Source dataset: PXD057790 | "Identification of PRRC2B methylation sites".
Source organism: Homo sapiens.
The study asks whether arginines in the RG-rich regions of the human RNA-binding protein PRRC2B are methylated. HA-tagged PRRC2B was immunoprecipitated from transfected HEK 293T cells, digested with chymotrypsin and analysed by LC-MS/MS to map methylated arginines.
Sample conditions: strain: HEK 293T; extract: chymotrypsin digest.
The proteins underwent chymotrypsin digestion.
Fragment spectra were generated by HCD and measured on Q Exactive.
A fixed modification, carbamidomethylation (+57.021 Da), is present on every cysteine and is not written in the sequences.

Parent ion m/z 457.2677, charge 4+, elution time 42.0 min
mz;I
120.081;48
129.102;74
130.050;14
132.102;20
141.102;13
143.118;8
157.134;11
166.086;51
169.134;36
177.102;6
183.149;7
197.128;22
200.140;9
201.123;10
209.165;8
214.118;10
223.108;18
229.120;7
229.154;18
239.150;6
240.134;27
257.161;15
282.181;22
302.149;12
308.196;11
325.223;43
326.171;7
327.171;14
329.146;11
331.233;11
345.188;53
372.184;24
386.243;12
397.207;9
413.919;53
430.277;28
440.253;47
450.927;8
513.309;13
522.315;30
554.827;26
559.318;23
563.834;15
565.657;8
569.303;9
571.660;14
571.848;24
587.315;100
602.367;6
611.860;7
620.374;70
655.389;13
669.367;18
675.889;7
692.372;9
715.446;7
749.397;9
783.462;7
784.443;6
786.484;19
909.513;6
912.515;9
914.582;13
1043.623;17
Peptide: RSTLEPVEKALRDAKL
Probability: 99%
Modified residues: none; Monoisotopic mass: 1825.0421 Da; Mass error: -0.2 ppm; Explained intensity: 45%
Fragment matches:
ion	m/z
y1	132.102
y3	331.233
y5	602.367
y6	715.446
y7	786.484
y8	914.582
y9	1043.623
y9 2+	522.315
y10 2+	571.848
y11 2+	620.374
y11 3+	413.919
b3	345.188
b5	587.315
b15 3+	565.657
y9-H2O 2+	513.309
y11-NH3 2+	611.860
y12-H2O 2+	675.889
b5-H2O	569.303
a5	559.318
int. PV-CO	169.134
int. PV	197.128
int. KA	200.140
int. VE-CO	201.123
int. VE	229.120
int. EPV	326.171